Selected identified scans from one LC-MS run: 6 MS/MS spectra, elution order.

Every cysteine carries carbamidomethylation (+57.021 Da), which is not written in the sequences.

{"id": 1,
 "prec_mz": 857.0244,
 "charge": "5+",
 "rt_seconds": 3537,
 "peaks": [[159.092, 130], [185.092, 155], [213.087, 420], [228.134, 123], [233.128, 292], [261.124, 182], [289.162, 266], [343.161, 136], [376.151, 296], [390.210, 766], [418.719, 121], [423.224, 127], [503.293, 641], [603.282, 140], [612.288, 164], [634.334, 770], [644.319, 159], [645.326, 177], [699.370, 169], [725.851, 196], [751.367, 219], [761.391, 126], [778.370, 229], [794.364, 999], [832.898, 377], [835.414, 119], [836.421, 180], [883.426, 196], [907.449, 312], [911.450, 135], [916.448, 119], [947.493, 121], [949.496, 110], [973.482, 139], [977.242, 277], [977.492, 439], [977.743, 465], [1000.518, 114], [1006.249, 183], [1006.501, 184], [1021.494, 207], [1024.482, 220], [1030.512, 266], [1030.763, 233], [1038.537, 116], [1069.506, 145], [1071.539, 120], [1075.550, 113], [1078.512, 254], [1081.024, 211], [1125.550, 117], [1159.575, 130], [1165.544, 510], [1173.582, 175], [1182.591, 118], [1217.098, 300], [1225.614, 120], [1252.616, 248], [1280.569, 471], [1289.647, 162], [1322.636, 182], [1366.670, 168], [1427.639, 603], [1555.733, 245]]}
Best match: YPDPLIHANDSVQVDIASGKITDYIKFDSGNLCMITGGR
How sure: 0.99
Not ruled out: nothing close
Explained intensity: 69%
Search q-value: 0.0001
Neutral mass: 4280.086 Da
Annotated peaks: 794.36 = y7 | 634.33 = y6 | 390.21 = y4 | 503.29 = y5 | 1427.64 = y13 | 1165.54 = y11 | 1280.57 = y12 | 213.09 = internal-PD | 832.90 = b15^2 | 1217.10 = y22^2 | 376.15 = b3 | 233.13 = a2 | 289.16 = y3 | 1078.51 = y10 | 1252.62 = y23^2 | 1555.73 = y14 | 778.37 = y14^2 | 1024.48 = y18^2 | 1081.02 = y19^2 | 725.85 = b13^2 | 261.12 = b2 | 1322.64 = b12 | 1173.58 = y21^2 | 699.37 = b6 | 1366.67 = y25^2 | 612.29 = b11^2 | 185.09 = internal-PD-28 | 603.28 = b11-18^2 | 343.16 = internal-QVD | 911.45 = y25^3 | 1159.58 = b22-17^2 | 423.22 = internal-PDPL | 228.13 = internal-VQ | 418.72 = b7^2 | 1225.61 = b23^2 | 916.45 = y16^2 | 835.41 = y23^3 | 1125.55 = b31^3

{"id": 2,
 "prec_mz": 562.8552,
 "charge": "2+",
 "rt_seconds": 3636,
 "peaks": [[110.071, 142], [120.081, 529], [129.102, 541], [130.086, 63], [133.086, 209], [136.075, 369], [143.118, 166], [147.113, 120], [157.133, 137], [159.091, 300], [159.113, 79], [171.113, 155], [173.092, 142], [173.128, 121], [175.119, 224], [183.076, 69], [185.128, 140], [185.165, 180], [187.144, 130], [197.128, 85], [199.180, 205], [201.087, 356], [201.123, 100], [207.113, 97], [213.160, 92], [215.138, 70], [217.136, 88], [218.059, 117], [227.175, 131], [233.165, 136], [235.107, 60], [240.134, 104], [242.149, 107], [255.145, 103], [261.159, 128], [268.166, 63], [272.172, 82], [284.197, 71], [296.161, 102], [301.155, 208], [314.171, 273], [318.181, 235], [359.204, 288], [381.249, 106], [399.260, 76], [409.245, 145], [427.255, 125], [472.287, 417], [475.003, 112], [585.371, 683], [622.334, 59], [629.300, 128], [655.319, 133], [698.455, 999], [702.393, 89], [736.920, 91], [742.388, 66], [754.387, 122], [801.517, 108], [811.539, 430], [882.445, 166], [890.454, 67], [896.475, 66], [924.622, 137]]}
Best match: EALILLLSPR
How sure: 0.99
Not ruled out: nothing close
Explained intensity: 41%
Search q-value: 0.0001
Neutral mass: 1123.696 Da
Annotated peaks: 698.46 = y6 | 585.37 = y5 | 811.54 = y7 | 472.29 = y4 | 201.09 = b2 | 359.20 = y3 | 314.17 = b3 | 175.12 = y1 | 409.25 = b4-18 | 173.09 = a2 | 924.62 = y8 | 427.26 = b4 | 255.15 = y2-17 | 296.16 = b3-18 | 272.17 = y2 | 399.26 = a4 | 183.08 = b2-18

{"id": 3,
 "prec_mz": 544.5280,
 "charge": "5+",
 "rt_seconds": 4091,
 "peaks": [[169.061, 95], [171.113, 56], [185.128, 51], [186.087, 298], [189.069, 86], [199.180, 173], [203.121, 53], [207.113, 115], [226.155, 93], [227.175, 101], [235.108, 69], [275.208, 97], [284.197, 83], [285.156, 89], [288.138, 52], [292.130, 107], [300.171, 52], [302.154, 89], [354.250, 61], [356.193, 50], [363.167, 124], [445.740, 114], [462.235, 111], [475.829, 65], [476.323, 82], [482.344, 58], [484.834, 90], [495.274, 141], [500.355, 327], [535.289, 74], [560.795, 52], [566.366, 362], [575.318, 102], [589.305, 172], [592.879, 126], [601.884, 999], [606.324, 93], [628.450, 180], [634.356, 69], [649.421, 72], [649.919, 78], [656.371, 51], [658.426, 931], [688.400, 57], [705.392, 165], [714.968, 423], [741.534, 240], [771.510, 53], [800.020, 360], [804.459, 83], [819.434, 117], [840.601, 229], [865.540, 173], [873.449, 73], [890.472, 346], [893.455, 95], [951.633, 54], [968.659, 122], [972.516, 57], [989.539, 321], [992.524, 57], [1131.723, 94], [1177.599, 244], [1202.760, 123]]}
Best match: ANVAKATYAVMGLLIAYQVLKPKKK
How sure: 0.99
Not ruled out: nothing close
Explained intensity: 87%
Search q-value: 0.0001
Neutral mass: 2717.604 Da
Annotated peaks: 601.88 = y10^2 | 658.43 = y11^2 | 714.97 = y12^2 | 566.37 = y9^2 | 800.02 = y14^2 | 890.47 = b9 | 500.36 = y4 | 989.54 = b10 | 186.09 = b2 | 1177.60 = b12 | 741.53 = y6 | 840.60 = y7 | 628.45 = y5 | 865.54 = y15^2 | 199.18 = internal-LL-28 | 589.31 = b12^2 | 495.27 = b10^2 | 363.17 = internal-AYQ | 1202.76 = y10 | 968.66 = y8 | 819.43 = b8 | 207.11 = internal-YA-28 | 445.74 = b9^2 | 462.24 = internal-AYQV | 292.13 = internal-YQ | 227.18 = internal-LL | 275.21 = y2 | 169.06 = b2-17 | 1131.72 = y9 | 226.16 = internal-KP | 484.83 = y8^2 | 302.15 = internal-AVM | 285.16 = b3 | 189.07 = internal-MG | 284.20 = internal-GLL | 476.32 = y8-17^2 | 873.45 = b9-17 | 235.11 = internal-YA | 354.25 = internal-KPK | 482.34 = y4-18 | 972.52 = b10-17 | 171.11 = internal-VA | 951.63 = y8-17 | 771.51 = y13^2 | 560.80 = b11^2 | 288.14 = internal-VMG | 185.13 = internal-IA | 656.37 = b7 | 356.19 = b4

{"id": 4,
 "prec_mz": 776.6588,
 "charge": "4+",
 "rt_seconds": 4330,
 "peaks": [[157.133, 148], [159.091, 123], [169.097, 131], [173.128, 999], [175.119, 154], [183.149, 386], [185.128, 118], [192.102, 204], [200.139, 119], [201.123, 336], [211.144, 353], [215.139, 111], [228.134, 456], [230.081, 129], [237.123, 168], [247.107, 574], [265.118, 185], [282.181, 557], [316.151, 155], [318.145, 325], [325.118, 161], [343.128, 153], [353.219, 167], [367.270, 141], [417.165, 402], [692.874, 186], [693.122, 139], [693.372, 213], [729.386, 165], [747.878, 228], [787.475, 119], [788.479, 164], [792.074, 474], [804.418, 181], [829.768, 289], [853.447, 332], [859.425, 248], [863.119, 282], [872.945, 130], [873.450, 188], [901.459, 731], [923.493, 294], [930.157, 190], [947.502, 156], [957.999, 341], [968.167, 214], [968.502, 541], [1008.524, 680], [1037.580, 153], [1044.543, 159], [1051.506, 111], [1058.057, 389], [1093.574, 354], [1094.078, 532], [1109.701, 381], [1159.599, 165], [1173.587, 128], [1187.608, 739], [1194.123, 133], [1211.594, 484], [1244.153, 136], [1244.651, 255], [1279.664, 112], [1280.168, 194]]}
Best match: YTAPLAIGMAVTLGHLGTIRYTGASMNPAR
How sure: 0.90
Not ruled out: nothing close
Explained intensity: 53%
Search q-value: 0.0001
Neutral mass: 3102.606 Da
Annotated peaks: 1187.61 = y23^2 | 901.46 = y17^2 | 1008.52 = y19^2 | 247.11 = b2-18 | 282.18 = internal-APL | 1094.08 = y21^2 M+1 | 792.07 = y23^3 | 1058.06 = y20^2 | 1093.57 = y21^2 | 958.00 = y18^2 | 853.45 = y25^3 | 318.15 = b3-18 | 923.49 = y27^3 | 829.77 = y24^3 | 1244.65 = y24^2 M+1 | 747.88 = y14^2 | 693.37 = y27^4 M+2 | 1280.17 = y25^2 M+1 | 873.45 = y16^2 M+1 | 692.87 = y27^4 | 265.12 = b2 | 804.42 = y15^2 | 237.12 = a2 | 353.22 = internal-APLA | 729.39 = y21^3 | 175.12 = y1 | 693.12 = y27^4 M+1 | 1244.15 = y24^2 | 872.95 = y16^2 | 1279.66 = y25^2

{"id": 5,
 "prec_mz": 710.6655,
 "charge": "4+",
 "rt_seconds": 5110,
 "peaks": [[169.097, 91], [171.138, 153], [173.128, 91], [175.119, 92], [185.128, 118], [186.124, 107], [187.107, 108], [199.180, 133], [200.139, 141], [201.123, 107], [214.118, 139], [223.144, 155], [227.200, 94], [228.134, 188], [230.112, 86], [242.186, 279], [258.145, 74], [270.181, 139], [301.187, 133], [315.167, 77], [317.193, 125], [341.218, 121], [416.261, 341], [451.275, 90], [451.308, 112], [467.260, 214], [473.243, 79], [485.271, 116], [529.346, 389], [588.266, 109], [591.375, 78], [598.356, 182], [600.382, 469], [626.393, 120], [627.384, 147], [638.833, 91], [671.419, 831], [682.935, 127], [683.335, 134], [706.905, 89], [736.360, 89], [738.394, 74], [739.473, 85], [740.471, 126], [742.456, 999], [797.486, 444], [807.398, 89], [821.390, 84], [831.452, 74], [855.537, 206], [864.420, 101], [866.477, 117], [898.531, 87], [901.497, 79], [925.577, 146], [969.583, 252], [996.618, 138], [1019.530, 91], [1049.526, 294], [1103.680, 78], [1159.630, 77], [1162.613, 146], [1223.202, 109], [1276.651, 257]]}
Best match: DYSRTIAGKEQLLIAAIAKGLEIIPR
How sure: 0.90
Not ruled out: nothing close
Explained intensity: 17%
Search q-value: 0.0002
Neutral mass: 2838.633 Da
Annotated peaks: 797.49 = y7 | 627.38 = y5 | 925.58 = y8 | 996.62 = y9 | 682.94 = y13^2 | 740.47 = y6 | 626.39 = y12^2 | 864.42 = b8 | 175.12 = y1 | 736.36 = b6 | 807.40 = b7 | 739.47 = y14^2 | 738.39 = b13^2
Likely also present: LKPDFIDGYINLAAALVAAR/3 at m/z 711.07, with 242.19 = b2 | 317.19 = y3 | 416.26 = y4 | 529.35 = y5 | 600.38 = y6 | 671.42 = y7 | 742.46 = y8 | 855.54 = y9 | 969.58 = y10 | 1049.53 = b9 | 1162.61 = b10 | 1276.65 = b11

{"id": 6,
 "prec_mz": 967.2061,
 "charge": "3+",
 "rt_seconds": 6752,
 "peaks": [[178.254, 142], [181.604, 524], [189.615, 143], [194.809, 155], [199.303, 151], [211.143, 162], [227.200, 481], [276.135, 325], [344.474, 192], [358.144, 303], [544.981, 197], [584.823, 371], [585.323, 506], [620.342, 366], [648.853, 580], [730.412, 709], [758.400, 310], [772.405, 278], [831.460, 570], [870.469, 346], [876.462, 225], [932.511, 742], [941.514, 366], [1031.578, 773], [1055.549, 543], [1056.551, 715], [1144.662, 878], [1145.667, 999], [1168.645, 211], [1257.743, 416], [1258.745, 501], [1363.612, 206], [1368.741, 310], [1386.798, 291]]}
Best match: LPLTSQMVAGGLAGAFQIIVTTPMELLK
How sure: 0.90
Not ruled out: nothing close
Explained intensity: 61%
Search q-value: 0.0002
Neutral mass: 2898.596 Da
Annotated peaks: 1145.67 = y10 M+1 | 1144.66 = y10 | 1031.58 = y9 | 932.51 = y8 | 1056.55 = b11 M+1 | 730.41 = y6 | 831.46 = y7 | 1055.55 = b11 | 1258.75 = y11 M+1 | 1257.74 = y11 | 941.51 = b9 | 870.47 = b8 | 276.14 = internal-FQ | 358.14 = internal-PME | 1168.65 = b12 | 211.14 = b2

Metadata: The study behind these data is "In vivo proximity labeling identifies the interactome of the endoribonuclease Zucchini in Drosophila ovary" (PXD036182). Sample organism: Drosophila melanogaster. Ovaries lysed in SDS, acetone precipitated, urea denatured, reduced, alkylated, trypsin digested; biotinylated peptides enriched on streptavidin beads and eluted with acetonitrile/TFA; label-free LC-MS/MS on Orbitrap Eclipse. The sample: material: ovary; genotype: transgenic Zucchini-TurboID; treatment: bait: Zucchini-TurboID; extract: streptavidin-enriched biotinylated peptides. The peptides result from digestion with trypsin. The measurements used Orbitrap Eclipse as the mass spectrometer and HCD for fragmentation.